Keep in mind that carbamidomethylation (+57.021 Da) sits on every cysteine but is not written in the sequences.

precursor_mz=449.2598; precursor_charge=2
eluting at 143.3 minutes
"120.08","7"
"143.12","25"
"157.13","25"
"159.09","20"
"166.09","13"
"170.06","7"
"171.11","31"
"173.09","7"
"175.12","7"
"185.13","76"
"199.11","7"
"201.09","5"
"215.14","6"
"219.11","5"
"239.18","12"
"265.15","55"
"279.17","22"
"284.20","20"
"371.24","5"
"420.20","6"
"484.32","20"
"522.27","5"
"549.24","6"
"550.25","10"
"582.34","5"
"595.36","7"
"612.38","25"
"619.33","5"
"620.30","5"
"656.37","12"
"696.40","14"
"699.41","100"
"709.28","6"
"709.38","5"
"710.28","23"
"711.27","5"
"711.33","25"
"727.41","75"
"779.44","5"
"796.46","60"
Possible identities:
1. TPSQLRPV | 99%
Modified residues: none
Formula: C39H68N12O12
Calculated mass: 896.5080 Da
Bond coverage: 6 of 7
Source protein: Ribonuclease PH (rph, A0A857A941)
Protein's organism: Schaalia odontolytica
Neutral mass: 896.505 Da
Stretches of unproven order: P7-V8
Identified fragments: 215.14 y2, 371.24 y3, 484.32 y4, 612.38 y5, 699.41 y6, 796.46 y7, 199.11 b2, 595.36 y5-NH3, 779.44 y7-NH3, 171.11 a2, 582.34 int(PSQLR)

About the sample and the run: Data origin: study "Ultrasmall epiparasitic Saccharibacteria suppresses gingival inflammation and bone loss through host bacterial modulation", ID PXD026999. Sample from Schaalia odontolytica. The digesting enzyme was trypsin. MS/MS acquired on Orbitrap Fusion.